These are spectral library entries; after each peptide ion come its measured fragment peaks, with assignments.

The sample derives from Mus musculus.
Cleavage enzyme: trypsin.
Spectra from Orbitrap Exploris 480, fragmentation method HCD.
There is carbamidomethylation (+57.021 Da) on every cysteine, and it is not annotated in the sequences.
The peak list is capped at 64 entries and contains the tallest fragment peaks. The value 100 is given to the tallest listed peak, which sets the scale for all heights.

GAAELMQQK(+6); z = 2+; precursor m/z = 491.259
110.071[11]
115.087[9] [AA-CO internal]
120.081[11]
122.082[5]
123.081[6]
126.092[14]
127.087[8]
129.066[93] [b2+]
129.102[12]
135.123[21] [y1-H2O+]
136.075[12]
136.107[10] [y1-NH3+]
143.082[8] [AA internal]
147.114[4]
153.133[16] [y1+]
155.082[45]
171.150[4]
173.092[30] [AE-CO internal]
175.119[8]
197.130[6]
200.103[50] [b3+]
201.087[52] [AE internal]
239.115[4]
243.134[5] [EL internal]
246.156[5]
257.126[7] [QQ internal]
258.107[4]
260.105[14] [MQ internal]
263.181[18] [y2-H2O+]
264.165[25] [y2-NH3+]
268.167[4]
272.128[4]
281.192[28] [y2+]
301.151[11] [a4+]
311.135[4] [b4-H2O+]
314.173[10] [AEL internal]
329.145[10] [b4+]
373.195[8]
374.214[7]
375.200[7]
388.167[4] [MQQ internal]
391.241[24] [y3-H2O+]
392.225[33] [y3-NH3+]
393.234[5]
397.211[6]
409.252[20] [y3+]
414.236[5]
418.996[4]
419.997[13]
420.992[14]
484.228[4]
501.257[6]
502.239[5]
505.259[5]
523.268[10] [y4-NH3+]
540.291[77] [y4+]
630.296[4]
636.353[7] [y5-NH3+]
652.376[5]
653.375[100] [y5+]
764.406[18] [y6-H2O+]
782.420[47] [y6+]
836.435[4] [y7-NH3+]
853.455[34] [y7+]
Conf.: very high, 99%